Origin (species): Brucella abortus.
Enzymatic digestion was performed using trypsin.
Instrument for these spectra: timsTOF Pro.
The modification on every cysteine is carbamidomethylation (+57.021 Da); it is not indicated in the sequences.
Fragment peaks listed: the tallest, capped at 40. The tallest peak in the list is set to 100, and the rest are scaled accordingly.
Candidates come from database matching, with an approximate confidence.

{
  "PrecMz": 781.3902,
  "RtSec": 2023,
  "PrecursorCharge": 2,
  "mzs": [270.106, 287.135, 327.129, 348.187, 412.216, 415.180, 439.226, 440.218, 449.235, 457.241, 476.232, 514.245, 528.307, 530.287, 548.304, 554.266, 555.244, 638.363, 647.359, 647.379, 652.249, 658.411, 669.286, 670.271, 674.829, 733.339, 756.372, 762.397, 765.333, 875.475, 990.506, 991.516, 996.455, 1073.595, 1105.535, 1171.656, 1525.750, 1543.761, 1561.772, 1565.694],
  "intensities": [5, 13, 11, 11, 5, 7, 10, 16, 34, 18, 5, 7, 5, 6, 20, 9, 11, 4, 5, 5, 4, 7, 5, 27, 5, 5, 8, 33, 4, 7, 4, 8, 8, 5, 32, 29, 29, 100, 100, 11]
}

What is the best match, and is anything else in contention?
#1 QGTGLDDLDVVTNSK (99%)

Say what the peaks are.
[(270.106, "b3-NH3"), (287.135, "b3"), (327.129, "b4-NH3"), (348.187, "y3"), (439.226, "b5-H2O"), (440.218, "b5-NH3"), (449.235, "y4"), (457.241, "b5"), (530.287, "y5-H2O"), (548.304, "y5"), (555.244, "b6-NH3"), (647.379, "y6"), (669.286, "b7-H2O"), (670.271, "b7-NH3"), (762.397, "y7"), (875.475, "y8"), (990.506, "y9"), (996.455, "b10-H2O"), (1105.535, "y10"), (1561.772, "parent")]